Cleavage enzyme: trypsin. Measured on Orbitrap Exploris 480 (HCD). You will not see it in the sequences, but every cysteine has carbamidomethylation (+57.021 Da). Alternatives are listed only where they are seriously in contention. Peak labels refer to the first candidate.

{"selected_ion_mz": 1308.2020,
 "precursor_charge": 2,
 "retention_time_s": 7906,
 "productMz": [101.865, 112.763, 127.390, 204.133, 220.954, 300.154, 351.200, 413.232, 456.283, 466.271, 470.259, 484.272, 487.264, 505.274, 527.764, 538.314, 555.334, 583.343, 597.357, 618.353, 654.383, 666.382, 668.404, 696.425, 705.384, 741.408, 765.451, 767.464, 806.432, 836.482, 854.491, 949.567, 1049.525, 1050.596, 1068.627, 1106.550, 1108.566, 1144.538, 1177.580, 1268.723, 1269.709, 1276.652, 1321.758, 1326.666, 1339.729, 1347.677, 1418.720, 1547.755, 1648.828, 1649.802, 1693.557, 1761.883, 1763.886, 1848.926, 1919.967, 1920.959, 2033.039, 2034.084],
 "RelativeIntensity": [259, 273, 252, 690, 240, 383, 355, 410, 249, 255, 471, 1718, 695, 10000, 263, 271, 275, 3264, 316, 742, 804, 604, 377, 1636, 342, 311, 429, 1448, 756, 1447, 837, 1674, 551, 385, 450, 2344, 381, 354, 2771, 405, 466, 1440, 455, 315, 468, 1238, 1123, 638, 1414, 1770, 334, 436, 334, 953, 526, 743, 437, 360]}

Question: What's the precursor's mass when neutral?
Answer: 2614.389 Da; that is (m/z − 1.00728) times 2.

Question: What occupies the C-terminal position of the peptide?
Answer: Lysine (K).

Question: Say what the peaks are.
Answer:
m/z 204.133: y2
m/z 300.154: internal VEA
m/z 351.200: y3
m/z 413.232: b4
m/z 466.271: b5-H2O
m/z 484.272: b5
m/z 505.274: y5
m/z 583.343: b6
m/z 618.353: y6
m/z 696.425: b7
m/z 705.384: y7
m/z 767.464: b8
m/z 806.432: y8
m/z 836.482: b9-H2O
m/z 854.491: b9
m/z 949.567: b10-H2O
m/z 1049.525: y10
m/z 1050.596: b11-H2O
m/z 1068.627: b11
m/z 1106.550: y11
m/z 1177.580: y12
m/z 1268.723: b13
m/z 1276.652: y13
m/z 1321.758: b14-H2O
m/z 1339.729: b14
m/z 1347.677: y14
m/z 1418.720: y15
m/z 1547.755: y16
m/z 1648.828: y17
m/z 1761.883: y18
m/z 1848.926: y19
m/z 1919.967: y20
m/z 1920.959: y20 iso1
m/z 2033.039: y21

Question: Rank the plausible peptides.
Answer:
  AIVEAVIASITEAAVAGNETSLPGFGK, 99%

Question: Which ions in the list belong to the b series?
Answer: b4, b5, b6, b7, b8, b9, b11, b13 and b14.

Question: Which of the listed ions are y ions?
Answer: y2, y3, y5, y6, y7, y8, y10, y11, y12, y13, y14, y15, y16, y17, y18, y19, y20 and y21.

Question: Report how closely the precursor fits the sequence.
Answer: The expected m/z is 1308.2000, making the error +1.5 ppm.